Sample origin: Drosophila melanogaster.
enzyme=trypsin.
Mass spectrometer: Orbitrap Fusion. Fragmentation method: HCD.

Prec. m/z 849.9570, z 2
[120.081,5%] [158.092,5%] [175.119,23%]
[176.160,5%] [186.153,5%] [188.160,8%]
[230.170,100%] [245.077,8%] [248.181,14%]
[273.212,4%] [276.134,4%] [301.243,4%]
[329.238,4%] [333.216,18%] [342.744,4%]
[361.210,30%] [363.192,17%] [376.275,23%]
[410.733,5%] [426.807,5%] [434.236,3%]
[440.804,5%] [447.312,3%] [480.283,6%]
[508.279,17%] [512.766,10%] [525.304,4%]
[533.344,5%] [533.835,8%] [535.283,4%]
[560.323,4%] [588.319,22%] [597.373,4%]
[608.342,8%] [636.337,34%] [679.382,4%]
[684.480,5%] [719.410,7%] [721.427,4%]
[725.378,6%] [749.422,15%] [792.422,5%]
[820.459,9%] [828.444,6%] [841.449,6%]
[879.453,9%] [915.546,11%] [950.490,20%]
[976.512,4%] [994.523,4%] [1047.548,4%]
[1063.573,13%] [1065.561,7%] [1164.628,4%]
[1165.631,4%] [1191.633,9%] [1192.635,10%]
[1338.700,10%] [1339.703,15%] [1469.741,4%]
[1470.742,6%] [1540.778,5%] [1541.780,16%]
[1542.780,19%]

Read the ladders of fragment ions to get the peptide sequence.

Precursor m/z 849.9570 at 2+ works out to 1697.899 Da neutral mass.

y ions: C-terminus first, starting mass water plus a proton (19.018):
y1 175.119: +156.101 = R
y 434.236: +259.117 = a gap that may be C + R, or M + Q (this step gives no order)
y 535.283: +101.047 = T
y 792.422: +257.139 = a gap that may be R + T (this step gives no order)
y 879.453: +87.031 = S
y 950.490: +71.037 = A
y 1063.573: +113.083 = L/I
y 1191.633: +128.060 = Q
y 1338.700: +147.067 = F
Last y ion to whole peptide (MH+): 360.21 = M with the terminal +229.16

The b ladder begins at 1.007 (a proton) and is read from the N-terminus:
b1 361.210: +360.203 = M with the terminal +229.16
b2 508.279: +147.069 = F
b3 636.337: +128.058 = Q
b4 749.422: +113.085 = L/I
b5 820.459: +71.037 = A
b7 994.523: +174.064 = a gap that may be A + C, or S + S (this step gives no order)
b8 1065.561: +71.038 = A
b9 1164.628: +99.067 = V

Joining the ladders at b 994.523 and y 792.422: 87.03 = S

Reading, N- to C-terminus: [+229.1629]-MFQLASSAVT<gap 259.117>R (unresolved stretches are given as masses). L stands for leucine or isoleucine, which have the same mass.

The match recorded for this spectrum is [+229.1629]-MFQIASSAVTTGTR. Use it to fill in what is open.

259.117 Da is TGT, whose residues add up to 259.117.
Whole peptide: calculated 1697.897 Da, measured 1697.899.

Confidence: very high
Identified fragments:
ion	m/z
F immonium	120.081
y1-17	158.092
y1	175.119
intact tag	230.170
int. FQ	276.134
a1	333.216
b1	361.210
y4	434.236
a2	480.283
b2	508.279
y5	535.283
a3	608.342
b3	636.337
a4	721.427
b4	749.422
y8	792.422
b5	820.459
precursor-17(2+)	841.449
y9	879.453
y10	950.490
b7-18	976.512
b7	994.523
b8-18	1047.548
y11	1063.573
b8	1065.561
b9	1164.628
b9 iso1	1165.631
y12	1191.633
y12 iso1	1192.635
y13	1338.700
y13 iso1	1339.703